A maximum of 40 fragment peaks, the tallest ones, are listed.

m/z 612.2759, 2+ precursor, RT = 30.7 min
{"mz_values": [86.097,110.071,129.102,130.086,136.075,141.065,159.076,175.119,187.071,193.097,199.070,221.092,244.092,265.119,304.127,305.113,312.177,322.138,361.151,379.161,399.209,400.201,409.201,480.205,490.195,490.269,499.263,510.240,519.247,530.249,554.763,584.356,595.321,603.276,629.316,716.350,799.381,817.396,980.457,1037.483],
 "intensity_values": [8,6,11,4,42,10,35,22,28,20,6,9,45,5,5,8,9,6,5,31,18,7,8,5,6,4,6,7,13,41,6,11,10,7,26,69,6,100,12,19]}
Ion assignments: 175.119 -> y1, 312.177 -> y2, 399.209 -> y3, 530.249 -> y4, 629.316 -> y5, 716.350 -> y6, 817.396 -> y7, 409.201 -> y7 2+, 980.457 -> y8, 1037.483 -> y9, 519.247 -> y9 2+, 554.763 -> y10 2+, 187.071 -> b2, 244.092 -> b3, 799.381 -> y7-H2O, 400.201 -> y7-H2O 2+, 510.240 -> y9-H2O 2+, 490.195 -> b5-H2O, 159.076 -> a2, 603.276 -> parent-H2O 2+, 193.097 -> int. GY-CO, 221.092 -> int. GY, 265.119 -> int. YT, 304.127 -> int. GYT-H2O, 322.138 -> int. GYT, 110.071 -> imm H, 136.075 -> imm Y
Ranked matches: {"N[Deamidated]AGYTSVMSHR": "99%"}
Modifications: deamidation on N1 | Elemental formula: C50H78N16O18S | Mass error: -2.3 ppm | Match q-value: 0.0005 | Residues the ladder does not order: none

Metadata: organism=Maribacter sp. MAR_2009_72. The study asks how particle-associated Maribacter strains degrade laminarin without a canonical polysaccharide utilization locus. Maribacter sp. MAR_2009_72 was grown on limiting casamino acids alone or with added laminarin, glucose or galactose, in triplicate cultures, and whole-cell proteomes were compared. Protein cleavage by trypsin. Spectra were recorded on Q Exactive HF using HCD fragmentation.